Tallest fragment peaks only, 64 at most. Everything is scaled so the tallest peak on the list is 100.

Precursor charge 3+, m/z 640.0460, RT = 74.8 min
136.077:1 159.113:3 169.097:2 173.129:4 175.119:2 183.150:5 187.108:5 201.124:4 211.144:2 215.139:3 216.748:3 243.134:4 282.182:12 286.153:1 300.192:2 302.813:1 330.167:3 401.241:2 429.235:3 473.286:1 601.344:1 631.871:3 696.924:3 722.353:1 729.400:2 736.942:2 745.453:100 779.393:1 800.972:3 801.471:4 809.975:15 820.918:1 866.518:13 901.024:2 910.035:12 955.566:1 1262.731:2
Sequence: VSLEPLPARLLQQGLQR, probability 99%
Mods: none
Elemental formula: C85H148N26O24
Share of listed intensity explained: 96%
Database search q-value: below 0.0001
From protein: Ubinuclein-2 (Ubn2, Q80WC1)
Protein positions: 836-852
Organism: Mus musculus
Residues whose order the peaks leave open: L6-R9, G14-Q16
Fragment assignments: 175.119: y1 +R, 473.286: y4 +GLQ, 601.344: y5 +Q, 729.400: y6 +Q, 955.566: y8 +LL, 696.924: y12++, 745.453: y13++ +P, 809.975: y14++ +E, 866.518: y15++ +L, 910.035: y16++ +S, 187.108: b2 +VS, 300.192: b3 +L, 429.235: b4 +E, 286.153: y2-NH3, 1262.731: y11-NH3, 631.871: y11-NH3++, 736.942: y13-NH3++, 800.972: y14-H2O++, 901.024: y16-H2O++, 169.097: b2-H2O, 282.182: b3-H2O, 159.113: a2, 401.241: a4, 173.129: internal SL-CO, 183.150: internal PL-CO, 201.124: internal SL, 211.144: internal PL, 215.139: internal LE-CO, 243.134: internal LE, 330.167: internal SLE, 801.471: y14-H2O++ isotope

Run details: The sample comes from Mus musculus. The digest was prepared with trypsin. MS/MS on Q Exactive HF-X, fragmentation by HCD.